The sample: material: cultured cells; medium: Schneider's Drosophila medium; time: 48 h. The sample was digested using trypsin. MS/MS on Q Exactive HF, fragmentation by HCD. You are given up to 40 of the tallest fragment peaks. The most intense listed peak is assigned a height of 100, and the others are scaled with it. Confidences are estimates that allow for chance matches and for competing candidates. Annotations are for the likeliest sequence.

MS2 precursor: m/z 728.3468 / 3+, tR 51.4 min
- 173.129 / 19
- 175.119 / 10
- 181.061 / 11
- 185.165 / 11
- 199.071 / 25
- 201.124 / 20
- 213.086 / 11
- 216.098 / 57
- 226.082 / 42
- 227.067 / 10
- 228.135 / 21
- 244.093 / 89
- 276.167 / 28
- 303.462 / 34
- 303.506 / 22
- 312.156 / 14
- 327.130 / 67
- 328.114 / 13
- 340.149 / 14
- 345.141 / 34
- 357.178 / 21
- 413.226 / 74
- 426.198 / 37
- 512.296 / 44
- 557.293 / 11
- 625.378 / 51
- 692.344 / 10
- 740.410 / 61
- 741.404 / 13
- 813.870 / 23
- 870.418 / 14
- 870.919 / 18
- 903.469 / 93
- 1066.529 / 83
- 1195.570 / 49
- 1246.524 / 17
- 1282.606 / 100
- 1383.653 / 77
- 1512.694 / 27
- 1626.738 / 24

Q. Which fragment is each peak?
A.
175.12: y1 +R
276.17: y2 +T
413.23: y3 +H
512.30: y4 +V
625.38: y5 +L
740.41: y6 +D
903.47: y7 +Y
1066.53: y8 +Y
1195.57: y9 +E
1282.61: y10 +S
1383.65: y11 +T
1512.69: y12 +E
1626.74: y13 +N
813.87: y13 2+
870.42: y14 2+ +L
244.09: b2 +NE
345.14: b3 +T
557.29: b5 +VL
226.08: b2-H2O
227.07: b2-NH3
327.13: b3-H2O
328.11: b3-NH3
426.20: b4-H2O
216.10: a2
173.13: internal-TV-CO
201.12: internal-TV
228.14: internal-LN
357.18: internal-LNE
870.92: y14 2+ isotope

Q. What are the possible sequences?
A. NETVLNETSEYYDLVHTR (confidence 99%)

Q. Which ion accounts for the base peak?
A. That peak, m/z 1282.606, is y10: the last 10 residues (SEYYDLVHTR), charge 1+.

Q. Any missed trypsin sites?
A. The peptide contains none.

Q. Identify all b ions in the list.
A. b2, b3 and b5.

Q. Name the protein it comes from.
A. 7-methylguanosine phosphate-specific 5'-nucleotidase (cN-IIIB, Q9W197), residues 220 to 237.